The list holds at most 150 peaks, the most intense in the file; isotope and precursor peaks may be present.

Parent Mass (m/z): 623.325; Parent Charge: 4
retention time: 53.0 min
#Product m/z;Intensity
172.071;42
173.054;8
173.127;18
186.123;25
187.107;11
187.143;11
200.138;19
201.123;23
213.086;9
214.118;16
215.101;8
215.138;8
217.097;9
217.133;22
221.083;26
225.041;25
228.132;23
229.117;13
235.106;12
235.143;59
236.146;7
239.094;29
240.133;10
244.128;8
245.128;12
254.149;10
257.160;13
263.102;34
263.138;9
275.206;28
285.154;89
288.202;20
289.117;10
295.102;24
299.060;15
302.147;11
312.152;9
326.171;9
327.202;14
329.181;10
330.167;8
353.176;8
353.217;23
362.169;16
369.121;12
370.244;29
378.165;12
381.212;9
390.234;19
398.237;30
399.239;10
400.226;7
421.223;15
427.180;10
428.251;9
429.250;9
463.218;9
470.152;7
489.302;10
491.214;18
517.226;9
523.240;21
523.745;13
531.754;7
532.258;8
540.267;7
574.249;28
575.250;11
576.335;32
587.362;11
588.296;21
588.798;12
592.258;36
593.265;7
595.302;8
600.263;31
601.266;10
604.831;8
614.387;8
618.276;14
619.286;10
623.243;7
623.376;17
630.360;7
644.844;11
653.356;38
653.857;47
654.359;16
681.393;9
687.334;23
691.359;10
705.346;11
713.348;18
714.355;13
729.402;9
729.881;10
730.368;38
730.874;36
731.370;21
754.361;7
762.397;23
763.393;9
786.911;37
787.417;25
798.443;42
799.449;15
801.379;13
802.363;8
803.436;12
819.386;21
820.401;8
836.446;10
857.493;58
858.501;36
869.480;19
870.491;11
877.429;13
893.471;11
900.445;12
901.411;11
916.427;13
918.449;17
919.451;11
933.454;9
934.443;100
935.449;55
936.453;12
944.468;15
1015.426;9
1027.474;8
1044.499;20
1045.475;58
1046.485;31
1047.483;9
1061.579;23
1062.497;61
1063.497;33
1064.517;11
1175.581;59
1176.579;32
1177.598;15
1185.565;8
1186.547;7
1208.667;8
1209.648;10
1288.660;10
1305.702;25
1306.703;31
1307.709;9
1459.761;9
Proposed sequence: FDVETINVLGNIIQGN(deam)ADSVDKK (prob. 98%)
Chemical formula: C108H176N28O39
Theoretical neutral mass: 2489.2649 Da
Cleavages seen: 19 of 22
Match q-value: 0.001
From protein: Larval serum protein 2 (Lsp2, Q24388)
Species: Drosophila melanogaster
Order not fixed by the main ion series: F1-D2, G10-N11
Peak labels: 172.071 is internal GN, 173.054 is internal GN(deam), 186.123 is internal NV-CO, 187.107 is y3-NH3^2, 187.143 is internal TI-CO, 200.138 is internal IN-CO, 201.123 is internal VE-CO, 214.118 is internal NV, 215.101 is internal DV, 215.138 is internal TI, 228.132 is internal IN, 229.117 is internal VE, 235.106 is a2, 244.128 is internal DK, 263.102 is b2, 275.206 is y2, 285.154 is internal LGN, 312.152 is y9^3, 327.202 is internal INV, 329.181 is internal TIN, 330.167 is internal VET, 362.169 is b3, 390.234 is y3, 398.237 is internal LGNI, 399.239 is internal LGNI+i, 428.251 is internal TINV, 463.218 is a4, 489.302 is y4, 491.214 is b4, 523.240 is y10-NH3^2, 523.745 is y10-NH3^2+i, 531.754 is y10^2, 532.258 is y10^2+i, 574.249 is b5-H2O, 575.250 is b5-H2O+i, 576.335 is y5, 588.296 is y11^2, 588.798 is y11^2+i, 592.258 is b5, 593.265 is b5+i, 644.844 is y12^2, 687.334 is b6-H2O, 691.359 is y6, 705.346 is b6, 730.368 is y14^2, 730.874 is y14^2+i, 731.370 is y14^2+2i, 762.397 is y7, 786.911 is y15^2, 787.417 is y15^2+i, 801.379 is b7-H2O, 802.363 is b7-NH3, 819.386 is b7, 836.446 is y16^2, 877.429 is y8, 893.471 is y17^2, 900.445 is b8-H2O, 916.427 is y9-H2O, 918.449 is b8, 919.451 is b8+i, 934.443 is y9, 935.449 is y9+i, 936.453 is y9+2i, 1044.499 is y10-H2O, 1045.475 is y10-NH3, 1046.485 is y10-NH3+i, 1047.483 is y10-NH3+2i, 1062.497 is y10, 1063.497 is y10+i, 1175.581 is y11, 1176.579 is y11+i, 1185.565 is b11-NH3, 1288.660 is y12

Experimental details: Organism(s): Drosophila melanogaster. Larval hemolymph was collected; biotinylated proteins were captured on NeutrAvidin beads, trypsin-digested and desalted on SDB tips. Peptides ran on EASY-nLC 1200 with a C18 nano column and Q Exactive in data-dependent mode, with label-free quantification. Sample details: material: larval hemolymph; genotype: fat body Mgat2-V5-TurboID (Golgi-targeted); treatment: wing disc ablation. Digestion enzyme: trypsin. The instrument in this experiment was Q Exactive; ions were fragmented by HCD.